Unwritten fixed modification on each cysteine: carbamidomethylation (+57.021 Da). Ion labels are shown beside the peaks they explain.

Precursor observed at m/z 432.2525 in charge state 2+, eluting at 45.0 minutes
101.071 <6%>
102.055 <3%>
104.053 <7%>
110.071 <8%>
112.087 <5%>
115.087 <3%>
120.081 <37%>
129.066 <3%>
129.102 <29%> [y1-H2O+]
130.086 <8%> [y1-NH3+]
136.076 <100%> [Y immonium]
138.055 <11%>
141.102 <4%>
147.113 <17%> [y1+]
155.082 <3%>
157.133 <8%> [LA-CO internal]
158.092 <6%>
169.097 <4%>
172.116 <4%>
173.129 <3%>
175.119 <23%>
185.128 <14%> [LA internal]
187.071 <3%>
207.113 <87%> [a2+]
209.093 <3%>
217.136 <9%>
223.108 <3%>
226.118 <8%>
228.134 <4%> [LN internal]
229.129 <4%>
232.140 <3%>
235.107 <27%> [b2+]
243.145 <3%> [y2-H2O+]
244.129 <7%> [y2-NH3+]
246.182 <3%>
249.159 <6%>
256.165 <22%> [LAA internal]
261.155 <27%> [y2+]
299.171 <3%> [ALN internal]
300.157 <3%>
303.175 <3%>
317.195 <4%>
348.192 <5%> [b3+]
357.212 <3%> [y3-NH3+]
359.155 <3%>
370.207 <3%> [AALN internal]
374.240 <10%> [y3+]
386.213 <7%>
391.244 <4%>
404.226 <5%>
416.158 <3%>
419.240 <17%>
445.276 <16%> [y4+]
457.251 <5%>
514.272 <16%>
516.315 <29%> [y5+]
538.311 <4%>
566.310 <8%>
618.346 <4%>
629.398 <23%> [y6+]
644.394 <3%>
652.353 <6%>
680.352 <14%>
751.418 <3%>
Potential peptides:
- AYLAALNK (confidence 99%)
PTMs: none | Molecular formula: C40H66N10O11 | Precursor mass error: -0.9 ppm | Matched intensity: 61% | Order taken from the database: A1-Y2

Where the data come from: Sample from Cupriavidus metallidurans CH34. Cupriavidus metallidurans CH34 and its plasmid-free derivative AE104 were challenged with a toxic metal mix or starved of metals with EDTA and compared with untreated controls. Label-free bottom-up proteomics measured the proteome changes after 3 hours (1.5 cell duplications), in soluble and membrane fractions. Sample details: medium: Tris-buffered mineral salt medium with sodium gluconate. Digestion of the proteins employed trypsin. How were the spectra acquired? On Orbitrap Exploris 480, using HCD.